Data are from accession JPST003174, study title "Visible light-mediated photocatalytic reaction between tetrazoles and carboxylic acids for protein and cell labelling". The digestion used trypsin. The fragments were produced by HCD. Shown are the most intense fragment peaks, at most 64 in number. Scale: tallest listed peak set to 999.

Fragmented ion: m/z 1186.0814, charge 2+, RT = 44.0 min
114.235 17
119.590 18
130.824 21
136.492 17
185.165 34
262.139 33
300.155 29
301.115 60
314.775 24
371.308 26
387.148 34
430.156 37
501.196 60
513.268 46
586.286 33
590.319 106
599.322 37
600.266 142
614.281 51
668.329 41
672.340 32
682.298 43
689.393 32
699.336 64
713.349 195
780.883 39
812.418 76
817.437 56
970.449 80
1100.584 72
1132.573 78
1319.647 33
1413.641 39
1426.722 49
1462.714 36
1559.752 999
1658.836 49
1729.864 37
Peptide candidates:
* IVNGEEAVPGSWPW[Dioxidation]QVSLQDK [50%]
* IVNGEEAVPGSW[Dioxidation]PWQVSLQDK [40%]
* something else [10%]
Precursor neutral mass: 2370.148 Da
Annotation, taking the likeliest candidate:
114.235 17 unknown
119.590 18 unknown
130.824 21 unknown
136.492 17 unknown
185.165 34 a2
262.139 33 y2
300.155 29 EAV internal
301.115 60 NGE internal
314.775 24 unknown
371.308 26 unknown
387.148 34 unknown
430.156 37 NGEE internal
501.196 60 unknown
513.268 46 b5
586.286 33 unknown
590.319 106 y5
599.322 37 unknown
600.266 142 unknown
614.281 51 unknown
668.329 41 unknown
672.340 32 unknown
682.298 43 unknown
689.393 32 y6
699.336 64 unknown
713.349 195 b7
780.883 39 unknown
812.418 76 b8
817.437 56 y7
970.449 80 unknown
1100.584 72 unknown
1132.573 78 y9
1319.647 33 b13-NH3
1413.641 39 unknown
1426.722 49 unknown
1462.714 36 y12
1559.752 999 y13
1658.836 49 y14
1729.864 37 y15